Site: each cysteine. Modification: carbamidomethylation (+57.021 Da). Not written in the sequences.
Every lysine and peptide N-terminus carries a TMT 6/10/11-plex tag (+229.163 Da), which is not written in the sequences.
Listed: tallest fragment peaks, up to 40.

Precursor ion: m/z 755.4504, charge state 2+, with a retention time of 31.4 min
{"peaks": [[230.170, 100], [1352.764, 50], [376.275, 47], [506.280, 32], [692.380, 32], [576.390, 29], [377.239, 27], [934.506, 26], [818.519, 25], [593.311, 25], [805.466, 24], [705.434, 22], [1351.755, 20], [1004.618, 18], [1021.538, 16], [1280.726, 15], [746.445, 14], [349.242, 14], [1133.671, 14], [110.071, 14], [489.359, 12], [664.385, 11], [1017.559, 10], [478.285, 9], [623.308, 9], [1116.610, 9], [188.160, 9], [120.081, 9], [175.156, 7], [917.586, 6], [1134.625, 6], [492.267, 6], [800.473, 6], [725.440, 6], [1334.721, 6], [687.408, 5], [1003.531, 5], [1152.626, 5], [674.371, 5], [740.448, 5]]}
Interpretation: FESVIESLK
Reliability: 99%
Molecular formula: C64[13C]8H118N12[15N]2O20; Monoisotopic mass: 1508.8856 Da; Mass error: +0.4 ppm; Matched intensity: 74%; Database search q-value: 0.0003; Order not fixed by the main ion series: none
Ions assigned: 376.275 y1, 489.359 y2, 576.390 y3, 705.434 y4, 818.519 y5, 917.586 y6, 1004.618 y7, 377.239 b1, 506.280 b2, 593.311 b3, 692.380 b4, 805.466 b5, 934.506 b6, 1021.538 b7, 1134.625 b8, 674.371 b4-H2O, 1003.531 b7-H2O, 1116.610 b8-H2O, 349.242 a1, 478.285 a2, 664.385 a4, 746.445 p-H2O++, 120.081 Imm-F, 230.170 whole tag

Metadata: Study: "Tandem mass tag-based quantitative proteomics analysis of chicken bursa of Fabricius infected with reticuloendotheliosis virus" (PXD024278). Sample organism: Gallus gallus. Experimental condition: strain: specific-pathogen-free chicken; material: bursa of Fabricius; fraction: 5. The digest was prepared with trypsin. Instrument: Q Exactive Plus, HCD.